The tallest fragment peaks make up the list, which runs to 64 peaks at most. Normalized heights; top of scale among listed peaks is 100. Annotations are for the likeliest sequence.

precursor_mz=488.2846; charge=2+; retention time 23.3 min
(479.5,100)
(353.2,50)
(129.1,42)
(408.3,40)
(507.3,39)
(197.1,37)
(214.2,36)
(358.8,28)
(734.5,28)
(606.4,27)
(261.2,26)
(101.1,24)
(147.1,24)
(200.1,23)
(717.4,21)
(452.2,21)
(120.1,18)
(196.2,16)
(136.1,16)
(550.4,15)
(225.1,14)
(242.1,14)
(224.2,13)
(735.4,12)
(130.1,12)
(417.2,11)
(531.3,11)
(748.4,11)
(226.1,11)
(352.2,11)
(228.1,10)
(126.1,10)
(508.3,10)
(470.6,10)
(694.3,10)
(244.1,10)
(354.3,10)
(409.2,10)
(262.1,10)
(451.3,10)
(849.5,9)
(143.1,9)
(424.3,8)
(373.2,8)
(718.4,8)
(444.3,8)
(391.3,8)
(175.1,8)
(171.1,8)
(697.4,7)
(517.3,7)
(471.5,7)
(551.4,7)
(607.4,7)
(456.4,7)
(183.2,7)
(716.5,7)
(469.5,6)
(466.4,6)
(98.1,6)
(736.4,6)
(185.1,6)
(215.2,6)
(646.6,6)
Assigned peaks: 147.1 (y1 +K) | 261.2 (y2 +N) | 408.3 (y3 +F) | 507.3 (y4 +V) | 606.4 (y5 +V) | 734.5 (y6 +Q) | 424.3 (y7 2+ +I) | 242.1 (b2 +QI) | 129.1 (y1-H2O) | 391.3 (y3-NH3) | 716.5 (y6-H2O) | 717.4 (y6-NH3) | 224.2 (b2-H2O) | 225.1 (b2-NH3) | 352.2 (b3-H2O) | 353.2 (b3-NH3) | 451.3 (b4-H2O) | 452.2 (b4-NH3) | 550.4 (b5-H2O) | 697.4 (b6-H2O) | 101.1 (a1) | 214.2 (a2) | 479.5 (p-H2O 2+) | 120.1 (imm F) | 354.3 (b3-NH3 13C) | 409.2 (y3 13C) | 508.3 (y4 13C) | 607.4 (y5 13C) | 718.4 (y6-NH3 13C) | 735.4 (y6 13C)
Proposed peptides:
1. QIQVVFNK [confident]
Chemical formula: C45H74N12O12
Calculated monoisotopic mass: 974.5549 Da
Bonds covered: 7 of 7
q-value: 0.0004
Protein match: SLH domain-containing protein (Ccel_3399, B8I1Q2)
Protein positions: 248-255
Order taken from the database: none

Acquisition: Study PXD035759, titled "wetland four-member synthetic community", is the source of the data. Recorded for this sample: organism: Ruminiclostridium cellulolyticum + Desulfovibrio vulgaris + Methanospirillum hungatei + Methanosaeta concilii; strain: H10 + Hildenborough + JF-1 + GP6; material: cells (quad-culture cell pellet); medium: modified VM medium with 10 g/L cellulose. Enzyme: trypsin. Mass spectrometer LTQ Orbitrap Elite, fragmentation HCD. Fragment m/z values are accurate only to about 0.5.